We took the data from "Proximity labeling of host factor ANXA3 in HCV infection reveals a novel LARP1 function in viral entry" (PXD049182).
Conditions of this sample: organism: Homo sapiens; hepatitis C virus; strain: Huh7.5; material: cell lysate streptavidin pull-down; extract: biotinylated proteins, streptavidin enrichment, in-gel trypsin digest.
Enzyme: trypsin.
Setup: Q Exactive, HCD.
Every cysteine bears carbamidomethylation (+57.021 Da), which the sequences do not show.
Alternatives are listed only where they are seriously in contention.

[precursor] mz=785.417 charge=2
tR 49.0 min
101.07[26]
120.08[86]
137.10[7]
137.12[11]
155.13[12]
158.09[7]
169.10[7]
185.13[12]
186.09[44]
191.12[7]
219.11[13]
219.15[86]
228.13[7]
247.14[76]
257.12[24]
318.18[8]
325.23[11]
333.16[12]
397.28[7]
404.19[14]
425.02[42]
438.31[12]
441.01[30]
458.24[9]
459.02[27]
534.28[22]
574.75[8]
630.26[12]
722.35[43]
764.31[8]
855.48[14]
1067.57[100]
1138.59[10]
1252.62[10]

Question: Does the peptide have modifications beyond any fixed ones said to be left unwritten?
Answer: Yes, a heavy SILAC label on K15.

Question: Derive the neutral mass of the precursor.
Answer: A neutral mass of 1568.819 Da follows from (m/z − 1.00728) × 2.

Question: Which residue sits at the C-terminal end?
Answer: K, that is, lysine.

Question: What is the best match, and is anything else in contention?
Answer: VFANAPDSACVIGLK[Label:13C(6)15N(2)]
Match probability: 0.99

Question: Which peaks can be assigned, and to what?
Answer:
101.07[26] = n/a
120.08[86] = immonium F
137.10[7] = n/a
137.12[11] = y1-H2O
155.13[12] = y1
158.09[7] = AN-CO internal
169.10[7] = AP internal
185.13[12] = n/a
186.09[44] = AN internal
191.12[7] = FA-CO internal
219.11[13] = FA internal
219.15[86] = a2
228.13[7] = n/a
247.14[76] = b2
257.12[24] = ANA internal
318.18[8] = b3
325.23[11] = y3
333.16[12] = FAN internal
397.28[7] = n/a
404.19[14] = FANA internal
425.02[42] = n/a
438.31[12] = y4
441.01[30] = n/a
458.24[9] = n/a
459.02[27] = n/a
534.28[22] = y10++
574.75[8] = n/a
630.26[12] = PDSACV internal
722.35[43] = n/a
764.31[8] = n/a
855.48[14] = y8
1067.57[100] = y10
1138.59[10] = y11
1252.62[10] = y12

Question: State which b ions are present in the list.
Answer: b2 and b3.

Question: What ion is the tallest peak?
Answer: m/z 1067.57 is labelled y10, which refers to the last 10 residues (PDSACVIGLK), charge 1+.